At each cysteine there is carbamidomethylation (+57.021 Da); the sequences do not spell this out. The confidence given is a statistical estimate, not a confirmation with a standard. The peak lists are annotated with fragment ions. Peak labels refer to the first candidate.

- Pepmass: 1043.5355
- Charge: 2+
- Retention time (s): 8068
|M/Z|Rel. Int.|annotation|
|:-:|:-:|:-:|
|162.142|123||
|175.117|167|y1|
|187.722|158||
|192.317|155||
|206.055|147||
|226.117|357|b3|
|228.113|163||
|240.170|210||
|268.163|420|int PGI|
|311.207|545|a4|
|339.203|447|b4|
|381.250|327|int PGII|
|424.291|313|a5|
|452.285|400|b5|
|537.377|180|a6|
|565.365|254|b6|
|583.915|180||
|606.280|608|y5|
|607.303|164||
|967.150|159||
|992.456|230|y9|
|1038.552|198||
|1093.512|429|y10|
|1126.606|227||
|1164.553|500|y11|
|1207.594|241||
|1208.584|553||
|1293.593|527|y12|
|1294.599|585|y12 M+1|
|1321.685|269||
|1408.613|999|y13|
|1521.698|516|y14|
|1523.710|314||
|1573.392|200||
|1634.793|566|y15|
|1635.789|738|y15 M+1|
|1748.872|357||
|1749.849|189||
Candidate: APGIILLDEATSALDTSNER
Match confidence: almost certain, 99%
PTMs: none
Monoisotopic mass: 2085.0590 Da
Bond coverage: 11 of 19
Protein's organism: Homo sapiens

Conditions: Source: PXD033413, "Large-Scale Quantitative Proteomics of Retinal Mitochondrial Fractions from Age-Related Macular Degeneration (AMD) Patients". The analysed material came from Homo sapiens. Proteins were digested with trypsin. Spectra from Orbitrap Fusion Lumos.